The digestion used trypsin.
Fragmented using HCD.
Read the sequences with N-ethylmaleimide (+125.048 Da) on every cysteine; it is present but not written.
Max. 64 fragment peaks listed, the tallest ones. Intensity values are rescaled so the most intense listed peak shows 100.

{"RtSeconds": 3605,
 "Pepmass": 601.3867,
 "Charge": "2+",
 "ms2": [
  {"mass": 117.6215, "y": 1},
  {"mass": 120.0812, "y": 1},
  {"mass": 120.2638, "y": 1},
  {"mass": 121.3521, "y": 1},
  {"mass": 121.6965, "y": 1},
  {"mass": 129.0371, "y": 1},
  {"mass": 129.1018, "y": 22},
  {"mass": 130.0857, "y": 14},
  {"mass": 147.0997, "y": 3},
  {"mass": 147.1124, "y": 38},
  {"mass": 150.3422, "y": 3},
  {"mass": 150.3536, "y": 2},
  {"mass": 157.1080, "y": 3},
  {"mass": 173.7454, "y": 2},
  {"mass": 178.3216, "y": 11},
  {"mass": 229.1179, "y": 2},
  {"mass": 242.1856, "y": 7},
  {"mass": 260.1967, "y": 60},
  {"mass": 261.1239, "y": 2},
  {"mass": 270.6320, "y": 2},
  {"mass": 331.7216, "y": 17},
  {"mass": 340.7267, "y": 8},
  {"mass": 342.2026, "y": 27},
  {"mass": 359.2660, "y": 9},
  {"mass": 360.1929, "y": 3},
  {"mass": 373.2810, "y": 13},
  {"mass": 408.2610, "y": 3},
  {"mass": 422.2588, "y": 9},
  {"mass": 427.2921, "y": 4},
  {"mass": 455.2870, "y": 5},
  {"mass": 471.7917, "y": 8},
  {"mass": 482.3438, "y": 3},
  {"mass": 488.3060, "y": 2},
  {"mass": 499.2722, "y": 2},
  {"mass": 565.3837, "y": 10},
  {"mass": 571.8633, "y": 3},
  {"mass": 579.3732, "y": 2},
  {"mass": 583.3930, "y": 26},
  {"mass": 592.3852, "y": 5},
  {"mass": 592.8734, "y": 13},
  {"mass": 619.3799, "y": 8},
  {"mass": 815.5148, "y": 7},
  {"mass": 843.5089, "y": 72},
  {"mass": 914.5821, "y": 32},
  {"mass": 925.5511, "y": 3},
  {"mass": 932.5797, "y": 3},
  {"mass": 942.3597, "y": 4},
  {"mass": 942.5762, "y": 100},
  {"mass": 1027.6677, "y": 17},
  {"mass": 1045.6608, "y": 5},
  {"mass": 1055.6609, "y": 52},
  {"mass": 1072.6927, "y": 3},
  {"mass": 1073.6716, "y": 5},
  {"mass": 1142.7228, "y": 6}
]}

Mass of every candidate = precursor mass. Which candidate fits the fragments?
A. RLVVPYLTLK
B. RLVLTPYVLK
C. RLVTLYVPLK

Chosen: B (RLVLTPYVLK).

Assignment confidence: almost certain, 99%
What each peak is: 129.1018 [y1-18], 130.0857 [y1-17], 147.1124 [y1], 242.1856 [y2-18], 260.1967 [y2], 261.1239 [PY internal], 331.7216 [b6-18^2], 340.7267 [b6^2], 359.2660 [y3], 360.1929 [PYV internal], 422.2588 [b7^2], 427.2921 [LVLT internal], 471.7917 [b8^2], 482.3438 [b4], 565.3837 [b5-18], 583.3930 [b5], 592.3852 [prec-18^2], 592.8734 [prec-17^2], 619.3799 [y5], 815.5148 [a7], 843.5089 [b7], 914.5821 [a8], 925.5511 [b8-17], 932.5797 [y8], 942.5762 [b8], 1027.6677 [a9], 1045.6608 [y9], 1055.6609 [b9]